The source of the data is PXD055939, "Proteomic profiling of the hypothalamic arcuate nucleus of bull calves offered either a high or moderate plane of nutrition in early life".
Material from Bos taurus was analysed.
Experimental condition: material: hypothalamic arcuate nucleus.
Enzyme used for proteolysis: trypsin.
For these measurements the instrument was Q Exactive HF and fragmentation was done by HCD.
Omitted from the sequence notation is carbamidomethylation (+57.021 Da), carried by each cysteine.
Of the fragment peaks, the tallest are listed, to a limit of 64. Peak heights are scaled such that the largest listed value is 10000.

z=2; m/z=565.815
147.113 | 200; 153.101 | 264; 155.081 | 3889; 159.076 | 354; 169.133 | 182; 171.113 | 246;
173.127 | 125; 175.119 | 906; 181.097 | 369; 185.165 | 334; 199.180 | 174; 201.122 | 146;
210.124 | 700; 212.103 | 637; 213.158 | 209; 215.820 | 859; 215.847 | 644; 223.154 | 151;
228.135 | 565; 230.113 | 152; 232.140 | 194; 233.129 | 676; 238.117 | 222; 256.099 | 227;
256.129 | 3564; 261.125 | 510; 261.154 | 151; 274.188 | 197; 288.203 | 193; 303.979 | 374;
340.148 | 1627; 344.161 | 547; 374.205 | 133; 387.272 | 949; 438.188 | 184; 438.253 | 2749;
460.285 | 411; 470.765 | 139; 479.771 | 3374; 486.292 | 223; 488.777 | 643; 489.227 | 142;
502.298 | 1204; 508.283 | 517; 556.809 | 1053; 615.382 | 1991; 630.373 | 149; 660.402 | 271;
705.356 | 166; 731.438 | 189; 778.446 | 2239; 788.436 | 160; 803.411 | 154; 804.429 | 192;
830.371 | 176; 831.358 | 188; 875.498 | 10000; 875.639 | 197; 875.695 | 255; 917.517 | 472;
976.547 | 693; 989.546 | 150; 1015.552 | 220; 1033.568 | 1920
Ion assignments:
  175.119 y1
  274.188 y2
  387.272 y3
  502.298 y4
  615.382 y5
  778.446 y6
  875.498 y7
  438.253 y7++
  976.547 y8
  488.777 y8++
  1033.568 y9
  155.081 b2
  256.129 b3
  479.771 y8-H2O++
  1015.552 y9-H2O
  508.283 y9-H2O++
  238.117 b3-H2O
  228.135 a3
  556.809 prec-H2O++
  159.076 int(GT)
  185.165 int(IV-CO)
  213.158 int(IV)
  233.129 int(PY-CO)
  261.125 int(PY)
  374.205 int(PYL)
Best hit: PGTPYLDIVR
Match probability: 99%
Modifications: none
Formula: C52H83N13O15
Monoisotopic mass: 1129.6132 Da
Bonds covered: 9 of 9
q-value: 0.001